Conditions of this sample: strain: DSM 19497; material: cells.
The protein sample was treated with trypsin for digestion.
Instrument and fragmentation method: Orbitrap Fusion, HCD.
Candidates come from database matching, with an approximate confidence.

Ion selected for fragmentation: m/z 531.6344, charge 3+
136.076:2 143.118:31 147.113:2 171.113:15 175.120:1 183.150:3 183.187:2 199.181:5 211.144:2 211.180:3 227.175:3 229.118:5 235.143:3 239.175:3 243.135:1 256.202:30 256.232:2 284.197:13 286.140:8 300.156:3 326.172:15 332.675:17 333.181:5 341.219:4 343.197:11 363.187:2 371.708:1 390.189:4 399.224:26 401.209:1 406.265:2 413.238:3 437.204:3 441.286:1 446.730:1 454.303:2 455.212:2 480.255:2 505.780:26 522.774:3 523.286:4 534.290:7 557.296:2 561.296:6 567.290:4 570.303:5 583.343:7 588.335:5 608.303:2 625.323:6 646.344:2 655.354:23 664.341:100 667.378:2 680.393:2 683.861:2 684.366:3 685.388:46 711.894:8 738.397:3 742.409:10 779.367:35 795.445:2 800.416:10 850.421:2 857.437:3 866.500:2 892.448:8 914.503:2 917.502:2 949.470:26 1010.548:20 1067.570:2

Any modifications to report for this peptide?
Yes. On the peptide: carbamidomethylation on the N-terminus.

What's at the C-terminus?
The residue is lysine (K).

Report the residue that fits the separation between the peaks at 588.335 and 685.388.
The residue mass of proline (P) is 97.053, which matches the gap of 97.053.

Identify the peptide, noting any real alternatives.
[Carbamidomethyl]-LLGLEPIDPPKSEK
Estimated confidence: 0.85
Next best: none of these 0.15

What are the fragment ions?
y1+: 147.11
y3+: 363.19
y5+: 588.34
y6+: 685.39
y6++: 343.20
y7+: 800.42
y9+: 1010.55
y9++: 505.78
y10++: 570.30
y12++: 655.35
y13++: 711.89
b1+: 171.11
b2+: 284.20
b3+: 341.22
b4+: 454.30
b5+: 583.34
b6+: 680.39
y6-H2O+: 667.38
y10-H2O++: 561.30
y12-H2O++: 646.34
a1+: 143.12
a2+: 256.20
int(PI-CO): 183.15
int(PI): 211.14
int(ID): 229.12
int(LE): 243.14
int(GLE): 300.16
int(PID): 326.17
int(LGLE): 413.24
int(EPID): 455.21

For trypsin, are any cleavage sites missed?
1 altogether: after K11.